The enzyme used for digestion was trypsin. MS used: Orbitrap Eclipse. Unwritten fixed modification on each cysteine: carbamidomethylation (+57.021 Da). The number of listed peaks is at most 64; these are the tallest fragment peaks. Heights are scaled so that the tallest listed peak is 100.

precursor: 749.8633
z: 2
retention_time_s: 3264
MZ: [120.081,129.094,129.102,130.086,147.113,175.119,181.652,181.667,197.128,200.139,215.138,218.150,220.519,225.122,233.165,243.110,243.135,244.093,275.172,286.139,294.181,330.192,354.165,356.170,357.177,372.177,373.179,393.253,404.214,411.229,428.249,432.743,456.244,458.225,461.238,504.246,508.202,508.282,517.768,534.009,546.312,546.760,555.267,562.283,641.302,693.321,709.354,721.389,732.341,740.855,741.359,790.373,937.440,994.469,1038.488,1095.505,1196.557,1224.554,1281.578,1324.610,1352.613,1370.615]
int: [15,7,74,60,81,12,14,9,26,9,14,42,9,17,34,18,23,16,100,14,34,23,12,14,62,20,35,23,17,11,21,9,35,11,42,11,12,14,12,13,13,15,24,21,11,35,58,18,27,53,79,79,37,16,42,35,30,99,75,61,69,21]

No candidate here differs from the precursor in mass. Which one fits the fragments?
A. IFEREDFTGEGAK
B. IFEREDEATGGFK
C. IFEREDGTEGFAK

The answer is A, IFEREDFTGEGAK. Matched b and y ions by option: 16 for A, 8 for B and 10 for C.

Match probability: 99%
Peak labels:
ion	m/z
immonium F	120.081
y1-H2O	129.102
y1-NH3	130.086
y1	147.113
y2-H2O	200.139
y2	218.150
a2	233.165
internal-GEG	244.093
y3	275.172
y4	404.214
y5	461.238
y10^2+	555.267
y6	562.283
y12^2+	693.321
y7	709.354
p-H2O^2+	740.855
p-NH3^2+	741.359
b6	790.373
b7	937.440
b8	1038.488
b9	1095.505
a10	1196.557
b10	1224.554
b11	1281.578
a12	1324.610
b12	1352.613